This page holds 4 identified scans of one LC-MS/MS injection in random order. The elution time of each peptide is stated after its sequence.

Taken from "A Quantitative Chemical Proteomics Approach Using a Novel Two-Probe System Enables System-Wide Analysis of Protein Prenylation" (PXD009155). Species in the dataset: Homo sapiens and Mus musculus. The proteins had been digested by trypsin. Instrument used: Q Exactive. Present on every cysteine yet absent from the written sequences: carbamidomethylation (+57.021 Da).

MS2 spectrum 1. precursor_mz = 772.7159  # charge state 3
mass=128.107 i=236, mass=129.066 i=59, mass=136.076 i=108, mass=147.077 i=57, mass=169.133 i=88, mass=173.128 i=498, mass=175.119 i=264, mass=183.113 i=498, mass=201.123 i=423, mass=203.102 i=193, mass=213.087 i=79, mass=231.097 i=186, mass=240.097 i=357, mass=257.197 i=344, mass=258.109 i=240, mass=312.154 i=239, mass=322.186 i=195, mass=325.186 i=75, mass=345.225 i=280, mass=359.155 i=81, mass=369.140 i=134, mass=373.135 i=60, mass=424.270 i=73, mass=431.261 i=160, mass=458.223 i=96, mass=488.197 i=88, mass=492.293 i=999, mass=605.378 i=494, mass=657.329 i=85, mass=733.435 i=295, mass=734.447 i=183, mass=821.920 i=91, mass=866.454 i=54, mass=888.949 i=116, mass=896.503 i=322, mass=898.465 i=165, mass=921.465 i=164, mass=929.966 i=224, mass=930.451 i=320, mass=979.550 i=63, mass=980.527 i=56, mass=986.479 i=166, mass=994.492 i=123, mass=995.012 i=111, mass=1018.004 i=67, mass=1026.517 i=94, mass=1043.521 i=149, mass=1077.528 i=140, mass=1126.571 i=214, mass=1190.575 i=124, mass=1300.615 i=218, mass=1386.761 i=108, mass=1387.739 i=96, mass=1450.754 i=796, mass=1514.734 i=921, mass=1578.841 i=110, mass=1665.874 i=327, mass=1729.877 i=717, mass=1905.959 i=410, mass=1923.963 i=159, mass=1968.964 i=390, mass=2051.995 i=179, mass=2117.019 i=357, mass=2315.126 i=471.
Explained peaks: 136.076 [Y immonium] | 173.128 [a2] | 175.119 [y1] | 183.113 [b2-H2O] | 201.123 [b2] | 203.102 [int(TE-CO)] | 213.087 [int(TE-H2O)] | 231.097 [int(TE)] | 240.097 [int(EQ-H2O)] | 258.109 [int(EQ)] | 312.154 [b3-H2O] | 322.186 [y2] | 325.186 [int(PVQ)] | 359.155 [int(TEQ)] | 458.223 [b4] | 488.197 [int(TEQE)] | 492.293 [y4] | 605.378 [y5] | 733.435 [y6] | 821.920 [y13++] | 896.503 [y7] | 929.966 [y15++] | 1026.517 [y8-NH3] | 1043.521 [y8] | 1126.571 [b10] | 1190.575 [y9] | 1450.754 [y12-CH4SO] | 1514.734 [y12] | 1578.841 [y13-CH4SO] | 1665.874 [y14-CH4SO] | 1729.877 [y14] | 1968.964 [y16-H2O]
Peptide candidates:
* VTEQESKPVQM[Oxidation]M[Oxidation]YQIGLFR - high
Eluted at 53.7 min

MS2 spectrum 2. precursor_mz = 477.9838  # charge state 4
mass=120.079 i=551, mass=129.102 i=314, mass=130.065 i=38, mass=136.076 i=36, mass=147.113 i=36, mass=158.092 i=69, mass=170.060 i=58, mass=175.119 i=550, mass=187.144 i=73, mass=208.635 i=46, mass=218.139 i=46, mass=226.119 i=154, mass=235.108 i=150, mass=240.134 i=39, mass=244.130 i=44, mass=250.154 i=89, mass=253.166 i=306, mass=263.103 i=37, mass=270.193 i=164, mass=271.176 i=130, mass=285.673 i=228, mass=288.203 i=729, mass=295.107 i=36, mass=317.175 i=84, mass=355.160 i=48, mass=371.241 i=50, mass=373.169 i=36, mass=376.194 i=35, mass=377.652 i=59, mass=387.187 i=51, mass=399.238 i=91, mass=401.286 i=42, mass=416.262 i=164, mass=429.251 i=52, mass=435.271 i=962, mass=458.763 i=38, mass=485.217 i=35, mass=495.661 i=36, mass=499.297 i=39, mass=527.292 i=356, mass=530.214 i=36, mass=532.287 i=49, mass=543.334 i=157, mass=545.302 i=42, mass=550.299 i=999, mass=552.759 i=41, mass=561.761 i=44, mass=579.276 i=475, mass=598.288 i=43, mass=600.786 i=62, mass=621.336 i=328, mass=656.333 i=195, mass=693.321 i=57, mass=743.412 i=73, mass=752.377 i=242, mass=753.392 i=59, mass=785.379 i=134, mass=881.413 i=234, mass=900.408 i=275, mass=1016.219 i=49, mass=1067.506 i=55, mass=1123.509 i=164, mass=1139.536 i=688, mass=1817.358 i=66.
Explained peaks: 120.079 [F immonium] | 158.092 [y1-NH3] | 175.119 [y1] | 218.139 [y3++] | 235.108 [int(DF-CO)] | 244.130 [int(DK)] | 253.166 [b2-NH3] | 263.103 [int(DF)] | 270.193 [b2] | 271.176 [y2-NH3] | 288.203 [y2] | 355.160 [int(EDK-H2O)] | 371.241 [a3] | 373.169 [int(EDK)] | 399.238 [b3] | 435.271 [y3] | 499.297 [a4] | 527.292 [b4] | 532.287 [y4-H2O] | 550.299 [y4] | 579.276 [b9++] | 621.336 [y5] | 656.333 [b5] | 752.377 [y6] | 785.379 [b6] | 881.413 [y7] | 900.408 [b7] | 1139.536 [b9-H2O]
Peptide candidates:
* LREQEEDKEMADFLR - high
Eluted at 45.1 min

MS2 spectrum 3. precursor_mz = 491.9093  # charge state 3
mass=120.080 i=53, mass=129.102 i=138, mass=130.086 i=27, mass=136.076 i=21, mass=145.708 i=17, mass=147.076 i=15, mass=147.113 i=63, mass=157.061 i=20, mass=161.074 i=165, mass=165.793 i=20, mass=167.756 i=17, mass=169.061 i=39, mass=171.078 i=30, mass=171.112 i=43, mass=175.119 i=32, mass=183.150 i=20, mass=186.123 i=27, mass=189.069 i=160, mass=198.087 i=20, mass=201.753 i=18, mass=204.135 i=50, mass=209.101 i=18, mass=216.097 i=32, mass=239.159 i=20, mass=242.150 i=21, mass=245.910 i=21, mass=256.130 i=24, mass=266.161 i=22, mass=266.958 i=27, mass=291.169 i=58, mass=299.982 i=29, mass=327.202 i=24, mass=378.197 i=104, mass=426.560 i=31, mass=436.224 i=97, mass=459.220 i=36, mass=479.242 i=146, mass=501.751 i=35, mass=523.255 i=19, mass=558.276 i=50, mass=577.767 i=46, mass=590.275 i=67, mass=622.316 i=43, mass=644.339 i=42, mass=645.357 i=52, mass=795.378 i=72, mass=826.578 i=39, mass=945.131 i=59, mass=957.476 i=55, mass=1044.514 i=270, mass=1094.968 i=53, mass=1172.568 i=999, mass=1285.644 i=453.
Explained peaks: 129.102 [y1-H2O] | 130.086 [y1-NH3] | 147.113 [y1] | 161.074 [a2] | 171.112 [int(LG)] | 186.123 [y2-H2O] | 189.069 [b2] | 198.087 [int(GAS-H2O)] | 204.135 [y2] | 216.097 [int(GAS)] | 242.150 [int(LGA)] | 256.130 [int(ASP)] | 291.169 [y3] | 378.197 [y4] | 479.242 [y9++] | 558.276 [y11++] | 590.275 [y6] | 957.476 [y9] | 1044.514 [y10] | 1172.568 [y12] | 1285.644 [y13]
Peptide candidates:
* GMLGASPNRPDSSGK - high
Eluted at 23.0 min

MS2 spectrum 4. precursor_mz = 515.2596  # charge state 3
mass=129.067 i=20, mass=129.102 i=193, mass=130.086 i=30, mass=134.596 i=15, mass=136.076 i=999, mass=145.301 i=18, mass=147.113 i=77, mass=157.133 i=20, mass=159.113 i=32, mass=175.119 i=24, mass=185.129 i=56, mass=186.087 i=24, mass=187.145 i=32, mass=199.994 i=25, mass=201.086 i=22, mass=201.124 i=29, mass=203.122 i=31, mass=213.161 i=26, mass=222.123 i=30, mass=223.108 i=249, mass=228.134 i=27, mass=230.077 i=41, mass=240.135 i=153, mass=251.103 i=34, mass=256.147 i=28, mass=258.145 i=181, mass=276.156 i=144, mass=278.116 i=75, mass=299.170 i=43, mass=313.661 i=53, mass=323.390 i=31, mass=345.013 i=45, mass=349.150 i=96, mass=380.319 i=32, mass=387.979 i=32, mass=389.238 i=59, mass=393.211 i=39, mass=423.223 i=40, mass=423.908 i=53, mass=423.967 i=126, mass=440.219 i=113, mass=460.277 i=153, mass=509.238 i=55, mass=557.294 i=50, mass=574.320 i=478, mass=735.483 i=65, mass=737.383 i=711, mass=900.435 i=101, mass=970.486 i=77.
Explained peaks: 129.102 [y1-H2O] | 130.086 [y1-NH3] | 136.076 [Y immonium] | 147.113 [y1] | 157.133 [int(AL-CO)] | 185.129 [int(AL)] | 186.087 [int(NA)] | 201.086 [int(EA)] | 223.108 [int(SY-CO)] | 240.135 [b2-H2O] | 251.103 [int(SY)] | 258.145 [b2] | 276.156 [y2] | 278.116 [int(YN)] | 299.170 [int(NAL)] | 313.661 [b6-H2O++] | 349.150 [int(YNA)] | 389.238 [y3] | 440.219 [b4-H2O] | 460.277 [y4] | 557.294 [b5] | 574.320 [y5] | 737.383 [y6]
Peptide candidates:
* EKEAVSYYNALEK - high
Eluted at 38.1 min